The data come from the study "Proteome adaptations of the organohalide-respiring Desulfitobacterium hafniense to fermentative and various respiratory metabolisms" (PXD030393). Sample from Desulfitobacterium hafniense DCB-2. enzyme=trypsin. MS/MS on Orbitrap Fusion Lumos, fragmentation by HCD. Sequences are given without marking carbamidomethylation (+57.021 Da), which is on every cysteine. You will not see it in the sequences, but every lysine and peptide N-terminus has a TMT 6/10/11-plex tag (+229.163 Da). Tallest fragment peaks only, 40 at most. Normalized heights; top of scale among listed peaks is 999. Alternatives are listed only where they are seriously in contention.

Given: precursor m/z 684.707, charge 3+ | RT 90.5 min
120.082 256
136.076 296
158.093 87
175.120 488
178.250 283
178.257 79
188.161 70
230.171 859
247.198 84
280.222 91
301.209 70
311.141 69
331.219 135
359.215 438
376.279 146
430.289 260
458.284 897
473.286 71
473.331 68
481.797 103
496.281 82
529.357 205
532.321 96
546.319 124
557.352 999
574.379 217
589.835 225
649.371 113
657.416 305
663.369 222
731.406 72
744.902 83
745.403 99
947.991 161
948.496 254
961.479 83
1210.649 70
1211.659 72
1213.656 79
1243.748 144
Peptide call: KFNNESFYFIER
Posterior probability: 0.99
PTMs: only the fixed ones; Matched intensity: 35%; Cleavages seen: 6 of 11; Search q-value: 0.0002; Observed mass: 2051.099 Da; Residues whose order the peaks leave open: K1-N4, F9-E11
Explained peaks:
| m/z | ion |
|---|---|
| 230.17 | cleaved tag |
| 175.12 | y1+ |
| 136.08 | immonium Y |
| 120.08 | immonium F |
| 589.84 | b6++ |
| 663.37 | b7++ |
| 546.32 | b5++ |
| 481.80 | b4++ |
| 745.40 | b8++ 13C |
| 158.09 | y1-NH3+ |
| 961.48 | y7+ |
| 744.90 | b8++ |
| 473.29 | b4-NH3++ |